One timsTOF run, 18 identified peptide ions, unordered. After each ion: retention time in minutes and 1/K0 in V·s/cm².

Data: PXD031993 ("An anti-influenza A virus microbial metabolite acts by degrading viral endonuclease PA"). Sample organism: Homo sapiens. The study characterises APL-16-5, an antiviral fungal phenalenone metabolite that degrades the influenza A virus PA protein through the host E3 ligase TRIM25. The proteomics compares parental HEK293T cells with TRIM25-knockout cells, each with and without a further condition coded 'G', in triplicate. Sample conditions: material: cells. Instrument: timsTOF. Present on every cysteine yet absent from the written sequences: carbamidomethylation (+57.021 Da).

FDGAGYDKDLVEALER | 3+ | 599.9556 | 58.4 min | 0.834
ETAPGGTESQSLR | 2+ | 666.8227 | 10.8 min | 0.967
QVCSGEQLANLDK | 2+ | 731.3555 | 26.5 min | 1.013
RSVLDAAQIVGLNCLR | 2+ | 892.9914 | 63.3 min | 1.136
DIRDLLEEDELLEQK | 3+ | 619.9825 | 70.2 min | 0.873
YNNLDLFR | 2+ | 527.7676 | 47.9 min | 0.867
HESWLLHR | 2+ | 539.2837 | 19.5 min | 0.894
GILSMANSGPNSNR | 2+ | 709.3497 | 31.5 min | 0.985
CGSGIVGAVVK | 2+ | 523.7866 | 30.5 min | 0.878
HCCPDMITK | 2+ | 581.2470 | 9.7 min | 0.903
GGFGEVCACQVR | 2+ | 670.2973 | 27.2 min | 0.967
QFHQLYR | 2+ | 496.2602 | 12.7 min | 0.852
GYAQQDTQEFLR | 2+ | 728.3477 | 33.8 min | 1.002
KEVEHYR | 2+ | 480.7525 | 3.4 min | 0.827
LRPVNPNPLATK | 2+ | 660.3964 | 24.7 min | 0.979
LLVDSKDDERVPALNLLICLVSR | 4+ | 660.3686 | 87.3 min | 0.832
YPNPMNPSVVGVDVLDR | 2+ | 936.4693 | 66.3 min | 1.149
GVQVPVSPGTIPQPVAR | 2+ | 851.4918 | 50.3 min | 1.124